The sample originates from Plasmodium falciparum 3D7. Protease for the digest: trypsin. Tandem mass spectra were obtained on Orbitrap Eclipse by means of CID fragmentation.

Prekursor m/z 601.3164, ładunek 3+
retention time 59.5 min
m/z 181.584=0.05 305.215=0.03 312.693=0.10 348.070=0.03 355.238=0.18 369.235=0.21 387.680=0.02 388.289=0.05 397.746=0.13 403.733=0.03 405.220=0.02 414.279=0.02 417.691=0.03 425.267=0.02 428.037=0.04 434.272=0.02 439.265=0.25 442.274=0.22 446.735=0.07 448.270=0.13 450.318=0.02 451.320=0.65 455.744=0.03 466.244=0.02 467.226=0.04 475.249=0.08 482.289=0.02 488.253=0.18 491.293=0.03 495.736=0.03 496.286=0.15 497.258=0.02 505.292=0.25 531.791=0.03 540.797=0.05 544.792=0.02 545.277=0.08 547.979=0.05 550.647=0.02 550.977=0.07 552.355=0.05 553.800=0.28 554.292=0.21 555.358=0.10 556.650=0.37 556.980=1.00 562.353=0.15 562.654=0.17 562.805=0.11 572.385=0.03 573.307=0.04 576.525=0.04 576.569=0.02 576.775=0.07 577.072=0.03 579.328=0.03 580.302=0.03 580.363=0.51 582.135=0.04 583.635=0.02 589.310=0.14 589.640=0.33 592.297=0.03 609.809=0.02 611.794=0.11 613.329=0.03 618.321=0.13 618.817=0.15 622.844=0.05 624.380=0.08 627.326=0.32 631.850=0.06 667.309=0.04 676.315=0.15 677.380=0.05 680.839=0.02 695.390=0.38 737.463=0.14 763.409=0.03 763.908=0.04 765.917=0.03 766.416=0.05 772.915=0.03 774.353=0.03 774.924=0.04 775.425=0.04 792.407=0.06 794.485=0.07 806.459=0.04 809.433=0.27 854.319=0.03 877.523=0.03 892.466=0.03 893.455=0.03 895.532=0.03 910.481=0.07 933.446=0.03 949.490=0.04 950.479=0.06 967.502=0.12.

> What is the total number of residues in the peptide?
It contains 10 residues.

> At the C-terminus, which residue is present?
That is lysine (K).

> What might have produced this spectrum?
[+304.2071]-HLS[+79.9663]LGTNDEK[+304.2071]
P(correct): 99%

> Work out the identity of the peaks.
305.215 → tag ion
312.693 → b(3)-H3PO4++
369.235 → b(4)-H3PO4++
397.746 → b(5)-H3PO4++
405.220 → y(4)++
414.279 → a(1)
442.274 → b(1)
446.735 → b(5)++
448.270 → b(6)-H3PO4++
451.320 → y(1)
455.744 → y(5)++
475.249 → y(6)-H2O++
488.253 → b(6)-H2O++
497.258 → b(6)++
505.292 → b(7)-H3PO4++
531.791 → y(7)-H2O++
540.797 → y(7)++
545.277 → b(7)-H2O++
555.358 → b(2)
562.353 → y(2)-H2O
562.805 → b(8)-H3PO4++
580.363 → y(2)
611.794 → b(8)++
624.380 → b(3)-H3PO4
627.326 → b(9)-H3PO4++
631.850 → y(9)-H3PO4++
667.309 → b(9)-H2O++
676.315 → b(9)++
677.380 → y(3)-H2O
680.839 → y(9)++
695.390 → y(3)
737.463 → b(4)-H3PO4
792.407 → y(4)-NH3
794.485 → b(5)-H3PO4
809.433 → y(4)
892.466 → b(5)
893.455 → y(5)-NH3
895.532 → b(6)-H3PO4
910.481 → y(5)
949.490 → y(6)-H2O
950.479 → y(6)-NH3
967.502 → y(6)

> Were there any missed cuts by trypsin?
No.